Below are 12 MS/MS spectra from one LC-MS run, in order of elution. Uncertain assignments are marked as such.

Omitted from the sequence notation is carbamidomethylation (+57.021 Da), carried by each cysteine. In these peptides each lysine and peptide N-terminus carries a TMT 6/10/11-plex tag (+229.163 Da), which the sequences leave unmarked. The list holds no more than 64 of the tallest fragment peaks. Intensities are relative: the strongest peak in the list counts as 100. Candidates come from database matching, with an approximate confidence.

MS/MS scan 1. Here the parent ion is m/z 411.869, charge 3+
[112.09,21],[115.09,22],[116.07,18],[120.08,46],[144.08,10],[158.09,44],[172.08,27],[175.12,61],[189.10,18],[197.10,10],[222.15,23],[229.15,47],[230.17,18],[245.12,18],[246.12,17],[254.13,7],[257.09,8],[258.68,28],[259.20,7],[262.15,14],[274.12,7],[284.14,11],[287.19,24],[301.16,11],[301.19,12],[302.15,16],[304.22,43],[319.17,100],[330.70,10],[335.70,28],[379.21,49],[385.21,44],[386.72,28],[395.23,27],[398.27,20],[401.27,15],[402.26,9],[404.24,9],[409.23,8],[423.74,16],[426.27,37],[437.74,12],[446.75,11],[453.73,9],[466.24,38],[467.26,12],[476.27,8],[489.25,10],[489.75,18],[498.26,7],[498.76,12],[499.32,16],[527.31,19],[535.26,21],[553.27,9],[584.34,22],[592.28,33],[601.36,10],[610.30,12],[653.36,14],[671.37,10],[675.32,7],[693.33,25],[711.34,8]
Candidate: GRTGS(ph)FGSR
Certainty: 98%
Marked peaks: 112.09 R-17 immonium; 120.08 F immonium; 158.09 y1-17; 175.12 y1; 222.15 b2(2+); 230.17 tag ion; 245.12 y2-17; 259.20 a1; 262.15 y2; 287.19 b1; 301.16 y3-18; 301.19 b4(2+); 302.15 y3-17; 319.17 y3; 335.70 b5-98(2+); 379.21 precursor-98(3+); 409.23 b6-98(2+); 426.27 b2-17; 437.74 b7-98(2+); 466.24 y4; 527.31 b3-17; 535.26 y5-98; 584.34 b4-17; 592.28 y6-98; 601.36 b4; 693.33 y7-98

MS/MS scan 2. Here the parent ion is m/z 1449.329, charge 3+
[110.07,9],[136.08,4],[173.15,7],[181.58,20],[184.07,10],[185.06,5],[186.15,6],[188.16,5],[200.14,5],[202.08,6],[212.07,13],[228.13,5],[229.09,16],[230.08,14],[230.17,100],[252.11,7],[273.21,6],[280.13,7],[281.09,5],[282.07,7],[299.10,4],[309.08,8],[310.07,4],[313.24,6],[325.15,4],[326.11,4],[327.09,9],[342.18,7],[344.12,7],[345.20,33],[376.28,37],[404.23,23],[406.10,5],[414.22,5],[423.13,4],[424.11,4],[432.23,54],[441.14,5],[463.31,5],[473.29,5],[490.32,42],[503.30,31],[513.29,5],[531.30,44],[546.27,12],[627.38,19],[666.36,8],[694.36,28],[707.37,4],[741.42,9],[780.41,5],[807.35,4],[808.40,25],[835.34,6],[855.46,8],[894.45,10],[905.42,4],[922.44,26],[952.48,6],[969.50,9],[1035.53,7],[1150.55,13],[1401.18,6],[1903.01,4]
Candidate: DSVYNNLDSNDNNINSNDNNINNNDNNLNNNHNK
Certainty: 90%
Marked peaks: 110.07 H immonium; 136.08 Y immonium; 184.07 internal SN-18; 200.14 internal NL-28; 202.08 internal SN; 228.13 internal NL; 229.09 internal NN; 230.08 internal ND; 230.17 tag ion; 252.11 internal NH; 342.18 internal NNL; 344.12 internal NDN; 345.20 b1; 376.28 y1; 404.23 a2; 414.22 b2-18; 432.23 b2; 473.29 y2-17; 490.32 y2; 503.30 a3; 513.29 b3-18; 531.30 b3; 627.38 y3; 666.36 a4; 694.36 b4; 741.42 y4; 780.41 a5; 808.40 b5; 855.46 y5; 894.45 a6; 905.42 b6-17; 922.44 b6; 952.48 y6-17; 969.50 y6; 1035.53 b7; 1150.55 b8

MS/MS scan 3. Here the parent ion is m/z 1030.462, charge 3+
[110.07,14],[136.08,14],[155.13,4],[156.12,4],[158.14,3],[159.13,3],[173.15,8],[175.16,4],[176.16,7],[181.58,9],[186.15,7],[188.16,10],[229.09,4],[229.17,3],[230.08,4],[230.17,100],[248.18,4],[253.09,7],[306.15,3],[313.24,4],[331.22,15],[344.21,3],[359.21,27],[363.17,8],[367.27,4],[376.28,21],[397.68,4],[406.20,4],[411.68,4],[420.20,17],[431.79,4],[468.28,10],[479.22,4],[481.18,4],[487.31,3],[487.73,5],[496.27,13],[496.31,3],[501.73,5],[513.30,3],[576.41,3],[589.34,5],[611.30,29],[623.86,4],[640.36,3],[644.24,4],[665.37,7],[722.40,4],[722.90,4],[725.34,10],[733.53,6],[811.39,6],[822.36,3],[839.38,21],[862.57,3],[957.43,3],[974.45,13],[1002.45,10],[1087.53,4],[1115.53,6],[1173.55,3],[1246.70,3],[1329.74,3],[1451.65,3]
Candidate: EHDNNYLGY(ph)DNTS(ph)GEEEKK
Certainty: 70%
Competing matches: EHDNNYLGYDNT(ph)S(ph)GEEEKK - 25%
Localization is not certain.
Marked peaks, assuming the first: 110.07 H immonium; 136.08 Y immonium; 229.09 internal NN; 230.08 internal DN; 230.17 tag ion; 253.09 internal HD; 306.15 b3(2+); 331.22 a1; 359.21 b1; 363.17 b4(2+); 367.27 y2(2+); 376.28 y1; 411.68 b5-17(2+); 420.20 b5(2+); 431.79 y3(2+); 468.28 a2; 481.18 internal HDNN; 487.31 y4-18(2+); 496.27 b2; 496.31 y4(2+); 501.73 b6(2+); 589.34 y6(2+); 611.30 b3; 623.86 y7-98(2+); 725.34 b4; 733.53 y2; 811.39 a5; 822.36 b5-17; 839.38 b5; 862.57 y3; 974.45 a6; 1002.45 b6; 1087.53 a7; 1115.53 b7; 1246.70 y7-98

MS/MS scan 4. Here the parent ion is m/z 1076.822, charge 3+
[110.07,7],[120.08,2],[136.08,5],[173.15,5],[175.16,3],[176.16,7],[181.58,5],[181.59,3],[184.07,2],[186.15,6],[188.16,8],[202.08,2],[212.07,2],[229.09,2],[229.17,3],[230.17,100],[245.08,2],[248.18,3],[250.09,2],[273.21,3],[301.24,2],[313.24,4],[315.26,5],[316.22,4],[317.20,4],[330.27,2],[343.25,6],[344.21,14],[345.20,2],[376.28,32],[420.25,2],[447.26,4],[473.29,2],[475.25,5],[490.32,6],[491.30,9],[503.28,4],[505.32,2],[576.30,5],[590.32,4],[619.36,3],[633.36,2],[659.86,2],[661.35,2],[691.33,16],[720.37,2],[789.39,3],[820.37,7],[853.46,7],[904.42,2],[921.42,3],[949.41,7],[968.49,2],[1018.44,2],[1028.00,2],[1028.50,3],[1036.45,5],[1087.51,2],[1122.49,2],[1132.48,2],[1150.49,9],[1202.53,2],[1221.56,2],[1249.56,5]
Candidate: NMTDEESNVISM(ox)SEGKDS(ph)NDDK
Certainty: 95%
Marked peaks: 230.17 tag ion; 316.22 a1; 344.21 b1; 376.28 y1; 447.26 a2; 473.29 y2-18; 475.25 b2; 491.30 y2; 576.30 b3; 659.86 y8-98(2+); 691.33 b4; 720.37 y4; 789.39 y5-98; 820.37 b5; 904.42 y6-98; 921.42 a6; 949.41 b6; 1018.44 b7-18; 1036.45 b7; 1122.49 a8; 1132.48 b8-18; 1150.49 b8; 1221.56 a9; 1249.56 b9

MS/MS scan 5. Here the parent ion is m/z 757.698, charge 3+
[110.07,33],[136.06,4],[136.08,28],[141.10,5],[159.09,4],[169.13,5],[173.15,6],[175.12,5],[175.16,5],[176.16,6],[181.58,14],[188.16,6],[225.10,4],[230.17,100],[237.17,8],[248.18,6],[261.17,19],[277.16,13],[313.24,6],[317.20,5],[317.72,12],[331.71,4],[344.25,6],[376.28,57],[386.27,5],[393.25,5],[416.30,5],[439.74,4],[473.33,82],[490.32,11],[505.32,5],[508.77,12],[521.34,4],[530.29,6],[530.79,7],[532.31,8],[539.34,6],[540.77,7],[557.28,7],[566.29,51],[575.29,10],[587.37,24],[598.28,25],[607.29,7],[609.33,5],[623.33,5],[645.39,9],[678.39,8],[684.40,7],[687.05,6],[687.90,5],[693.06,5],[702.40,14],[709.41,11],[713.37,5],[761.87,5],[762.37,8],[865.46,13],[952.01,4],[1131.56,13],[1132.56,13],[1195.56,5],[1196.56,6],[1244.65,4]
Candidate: RYLM(ox)S(ph)SDDIYDNPK
Certainty: 90%
Competing matches: RYLM(ox)SS(ph)DDIYDNPK - 10%
Localization is not certain.
Marked peaks, assuming the first: 136.08 Y immonium; 230.17 tag ion; 237.17 y2(2+); 331.71 b3(2+); 376.28 y1; 386.27 b1; 439.74 b5-98(2+); 473.33 y2; 521.34 a2; 532.31 b2-17; 540.77 b7-98(2+); 587.37 y3; 598.28 b8-98(2+); 645.39 b3-17; 702.40 y4; 865.46 y5; 1195.56 b8-98; 1196.56 b8-98 M+1

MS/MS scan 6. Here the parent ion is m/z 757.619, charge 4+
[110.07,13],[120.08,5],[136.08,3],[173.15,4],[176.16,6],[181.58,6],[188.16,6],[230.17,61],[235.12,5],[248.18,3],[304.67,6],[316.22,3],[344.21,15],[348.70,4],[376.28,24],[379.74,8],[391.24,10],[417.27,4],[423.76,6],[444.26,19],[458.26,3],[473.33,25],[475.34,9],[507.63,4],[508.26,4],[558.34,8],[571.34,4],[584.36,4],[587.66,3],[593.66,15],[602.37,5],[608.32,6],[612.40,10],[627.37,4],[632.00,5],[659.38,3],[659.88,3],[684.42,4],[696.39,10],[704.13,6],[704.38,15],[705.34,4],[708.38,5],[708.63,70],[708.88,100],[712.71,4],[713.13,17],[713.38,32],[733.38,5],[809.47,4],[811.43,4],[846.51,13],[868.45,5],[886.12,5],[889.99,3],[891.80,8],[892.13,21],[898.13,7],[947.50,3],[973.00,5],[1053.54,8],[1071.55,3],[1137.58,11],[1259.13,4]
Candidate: NTLS(ph)S(ph)IEDEEKFEEREPK
Certainty: 95%
Marked peaks: 120.08 F immonium; 230.17 tag ion; 316.22 a1; 344.21 b1; 376.28 y1; 379.74 y4(2+); 417.27 a2; 444.26 y5(2+); 473.33 y2; 507.63 y8(3+); 558.34 b3; 584.36 y3-18; 593.66 y10(3+); 602.37 y3; 627.37 b4-98; 632.00 y11(3+); 712.71 y13(3+); 889.99 y10(2+); 947.50 y11(2+)

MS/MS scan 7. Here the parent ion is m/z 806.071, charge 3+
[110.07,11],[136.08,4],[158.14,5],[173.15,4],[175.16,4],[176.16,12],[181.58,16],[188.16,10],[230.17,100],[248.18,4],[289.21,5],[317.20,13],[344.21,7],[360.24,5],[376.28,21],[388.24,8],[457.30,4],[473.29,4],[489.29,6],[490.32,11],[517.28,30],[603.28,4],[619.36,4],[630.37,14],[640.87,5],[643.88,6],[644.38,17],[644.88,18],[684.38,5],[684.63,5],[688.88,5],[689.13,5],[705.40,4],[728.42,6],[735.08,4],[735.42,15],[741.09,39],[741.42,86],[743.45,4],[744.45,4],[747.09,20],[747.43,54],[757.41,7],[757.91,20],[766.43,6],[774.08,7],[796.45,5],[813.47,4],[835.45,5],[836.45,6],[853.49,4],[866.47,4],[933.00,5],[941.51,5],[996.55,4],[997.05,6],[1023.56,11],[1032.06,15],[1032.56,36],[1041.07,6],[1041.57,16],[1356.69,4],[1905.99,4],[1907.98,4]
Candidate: SAEILS(ph)ESKS(ph)FENK
Certainty: 75%
Competing matches: SAEILS(ph)ES(ph)KSFENK - 15%; SAEILSES(ph)KS(ph)FENK - 10%
Localization is not certain.
Marked peaks, assuming the first: 230.17 tag ion; 289.21 a1; 317.20 b1; 360.24 a2; 376.28 y1; 388.24 b2; 473.29 y2-17; 489.29 a3; 490.32 y2; 517.28 b3; 619.36 y3; 630.37 b4; 743.45 b5; 766.43 y4; 835.45 y5-98; 941.51 b7-98

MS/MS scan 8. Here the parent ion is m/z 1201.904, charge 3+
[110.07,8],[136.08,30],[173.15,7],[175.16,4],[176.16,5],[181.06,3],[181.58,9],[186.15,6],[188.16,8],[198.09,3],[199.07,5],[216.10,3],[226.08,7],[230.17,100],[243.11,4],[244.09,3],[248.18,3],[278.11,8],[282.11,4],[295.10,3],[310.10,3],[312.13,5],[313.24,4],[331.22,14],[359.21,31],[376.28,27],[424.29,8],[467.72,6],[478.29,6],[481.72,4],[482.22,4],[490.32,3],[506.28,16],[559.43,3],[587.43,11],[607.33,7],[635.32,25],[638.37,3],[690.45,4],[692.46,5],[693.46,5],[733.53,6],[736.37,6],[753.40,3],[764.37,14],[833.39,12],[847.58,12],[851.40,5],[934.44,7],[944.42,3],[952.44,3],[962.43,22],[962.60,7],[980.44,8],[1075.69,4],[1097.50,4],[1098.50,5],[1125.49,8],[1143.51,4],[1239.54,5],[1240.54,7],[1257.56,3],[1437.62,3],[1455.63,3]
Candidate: EFEESEYNQS(ph)IYNENDDIIDNKK
Certainty: 65%
Competing matches: EFEESEYNQSIY(ph)NENDDIIDNKK - 30%
Localization is not certain.
Marked peaks, assuming the first: 136.08 Y immonium; 216.10 internal NE-28; 226.08 internal NE-18; 230.17 tag ion; 243.11 internal NQ; 244.09 internal NE; 278.11 internal YN; 331.22 a1; 359.21 b1; 376.28 y1; 424.29 y3(2+); 478.29 a2; 506.28 b2; 607.33 a3; 635.32 b3; 733.53 y2; 736.37 a4; 764.37 b4; 833.39 b5-18; 847.58 y3; 851.40 b5; 952.44 a6; 962.43 b6-18; 962.60 y4; 980.44 b6; 1075.69 y5; 1125.49 b7-18; 1143.51 b7; 1239.54 b8-18; 1240.54 b8-18 M+1; 1257.56 b8

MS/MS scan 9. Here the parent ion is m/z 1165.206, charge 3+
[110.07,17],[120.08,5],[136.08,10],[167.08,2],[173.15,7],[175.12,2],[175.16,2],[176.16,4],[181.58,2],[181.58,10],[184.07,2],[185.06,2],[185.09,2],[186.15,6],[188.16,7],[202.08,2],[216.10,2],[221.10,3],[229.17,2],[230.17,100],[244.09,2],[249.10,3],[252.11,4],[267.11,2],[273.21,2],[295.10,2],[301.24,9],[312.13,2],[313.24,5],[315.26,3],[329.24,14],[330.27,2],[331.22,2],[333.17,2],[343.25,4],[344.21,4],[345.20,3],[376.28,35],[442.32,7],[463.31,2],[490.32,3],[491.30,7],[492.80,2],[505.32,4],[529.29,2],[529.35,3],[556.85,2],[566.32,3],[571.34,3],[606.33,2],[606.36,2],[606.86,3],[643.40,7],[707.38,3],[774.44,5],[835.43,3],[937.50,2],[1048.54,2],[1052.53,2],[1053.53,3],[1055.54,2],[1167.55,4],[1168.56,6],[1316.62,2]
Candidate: VISNMYDDFES(ph)NQTNIQHNVQTDDK
Certainty: 55%
Competing matches: VISNMYDDFESNQT(ph)NIQHNVQTDDK - 40%
Localization is not certain.
Marked peaks, assuming the first: 110.07 H immonium; 120.08 F immonium; 136.08 Y immonium; 230.17 tag ion; 301.24 a1; 329.24 b1; 376.28 y1; 442.32 b2; 491.30 y2; 529.35 b3; 606.33 y3; 643.40 b4; 707.38 y4; 774.44 b5; 835.43 y5; 937.50 b6; 1048.54 y7; 1052.53 b7; 1053.53 b7 M+1; 1167.55 b8

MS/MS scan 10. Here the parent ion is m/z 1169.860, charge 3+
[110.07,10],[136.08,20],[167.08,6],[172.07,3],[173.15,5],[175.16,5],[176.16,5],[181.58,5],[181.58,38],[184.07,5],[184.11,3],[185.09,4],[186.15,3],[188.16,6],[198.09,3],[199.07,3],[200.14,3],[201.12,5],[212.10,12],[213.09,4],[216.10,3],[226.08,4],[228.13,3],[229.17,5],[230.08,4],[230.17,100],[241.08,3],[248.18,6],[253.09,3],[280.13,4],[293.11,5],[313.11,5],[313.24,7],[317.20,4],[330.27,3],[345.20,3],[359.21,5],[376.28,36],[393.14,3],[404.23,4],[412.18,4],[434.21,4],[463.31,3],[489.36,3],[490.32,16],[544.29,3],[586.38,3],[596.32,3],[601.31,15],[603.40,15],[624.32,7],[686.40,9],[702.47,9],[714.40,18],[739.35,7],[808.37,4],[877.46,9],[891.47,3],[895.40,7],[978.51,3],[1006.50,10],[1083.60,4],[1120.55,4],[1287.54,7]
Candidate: SSGYDS(ph)SYNDLQSSS(ph)LPNPSSNEVLNK
Certainty: 25%
Competing matches: SSGYDS(ph)SYNDLQSS(ph)SLPNPSSNEVLNK - 15%; SSGYDS(ph)SYNDLQS(ph)SSLPNPSSNEVLNK - 15%; SSGYDS(ph)SYNDLQSSSLPNPSS(ph)NEVLNK - 10%
Localization is not certain.
Marked peaks, assuming the first: 136.08 Y immonium; 230.17 tag ion; 317.20 b1; 376.28 y1; 393.14 internal YND; 404.23 b2; 490.32 y2; 586.38 y3-17; 596.32 a4; 603.40 y3; 624.32 b4; 702.47 y4; 739.35 b5; 808.37 b6-98; 895.40 b7-98; 1287.54 b10-98

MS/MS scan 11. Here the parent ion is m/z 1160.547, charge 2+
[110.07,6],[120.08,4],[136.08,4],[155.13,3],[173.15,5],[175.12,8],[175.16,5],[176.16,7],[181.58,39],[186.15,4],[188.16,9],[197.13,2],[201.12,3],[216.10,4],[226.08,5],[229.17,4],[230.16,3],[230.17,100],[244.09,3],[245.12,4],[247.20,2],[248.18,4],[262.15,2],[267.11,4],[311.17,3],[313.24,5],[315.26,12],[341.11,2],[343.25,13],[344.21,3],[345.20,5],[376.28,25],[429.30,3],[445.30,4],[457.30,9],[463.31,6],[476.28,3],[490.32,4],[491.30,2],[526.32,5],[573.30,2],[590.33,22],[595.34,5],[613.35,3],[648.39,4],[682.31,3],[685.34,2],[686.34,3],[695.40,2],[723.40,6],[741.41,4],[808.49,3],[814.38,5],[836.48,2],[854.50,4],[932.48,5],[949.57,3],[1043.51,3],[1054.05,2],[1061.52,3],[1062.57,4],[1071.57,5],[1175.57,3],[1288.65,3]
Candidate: LNS(ph)S(ph)QLLNENLDNTLSR
Certainty: 99%
Marked peaks: 175.12 y1; 230.17 tag ion; 245.12 y2-17; 262.15 y2; 315.26 a1; 343.25 b1; 429.30 a2; 457.30 b2; 476.28 y4; 526.32 b3-98; 573.30 y5-17; 590.33 y5; 932.48 y8; 1043.51 y9-18; 1061.52 y9; 1175.57 y10; 1288.65 y11

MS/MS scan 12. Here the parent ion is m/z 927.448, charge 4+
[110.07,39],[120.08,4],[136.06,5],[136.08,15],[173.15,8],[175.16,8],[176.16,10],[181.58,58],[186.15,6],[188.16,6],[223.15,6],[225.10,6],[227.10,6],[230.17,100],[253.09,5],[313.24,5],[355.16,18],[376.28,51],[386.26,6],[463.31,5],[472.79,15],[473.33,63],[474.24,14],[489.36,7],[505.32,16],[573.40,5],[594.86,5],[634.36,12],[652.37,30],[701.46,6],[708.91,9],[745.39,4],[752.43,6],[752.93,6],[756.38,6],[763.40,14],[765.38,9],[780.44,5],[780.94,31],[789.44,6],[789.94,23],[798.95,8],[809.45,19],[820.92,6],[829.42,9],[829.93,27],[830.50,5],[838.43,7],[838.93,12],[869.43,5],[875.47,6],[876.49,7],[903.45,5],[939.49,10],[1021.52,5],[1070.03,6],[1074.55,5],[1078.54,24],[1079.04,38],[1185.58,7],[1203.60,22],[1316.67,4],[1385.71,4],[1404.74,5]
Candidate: EDIKPFDISNMEYDHIES(ph)EIEEEK
Certainty: 95%
Competing matches: EDIKPFDISNMEY(ph)DHIESEIEEEK - 5%
Localization is not certain.
Marked peaks, assuming the first: 110.07 H immonium; 120.08 F immonium; 136.08 Y immonium; 230.17 tag ion; 376.28 y1; 472.79 b4(2+); 474.24 b2; 505.32 y2; 594.86 b6(2+); 634.36 y3; 652.37 b7(2+); 708.91 b8(2+); 745.39 y4-18; 752.43 b9(2+); 752.93 b9(2+) M+1; 763.40 y4; 809.45 b10(2+); 876.49 y5; 939.49 b12(2+); 1070.03 b14-17(2+); 1074.55 y7-98; 1078.54 b14(2+); 1079.04 b14(2+) M+1; 1203.60 b16(2+); 1316.67 y9-98

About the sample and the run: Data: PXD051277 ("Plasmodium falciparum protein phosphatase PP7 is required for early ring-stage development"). The analysed material came from Plasmodium falciparum 3D7. Sample details: strain: 3D7 DiCre PP7-HA:loxP; material: schizonts (saponin-lysed parasite pellet); medium: RPMI 1640 with Albumax II in human erythrocytes; extract: SMOAC phosphopeptide enrichment, basic reversed-phase fractionation; tmt channels: vehicle (DMSO) vs rapamycin-induced PP7 disruption, 5 each; fraction: fraction 4. The peptides result from digestion with trypsin. Spectra from Orbitrap Eclipse, fragmentation method HCD.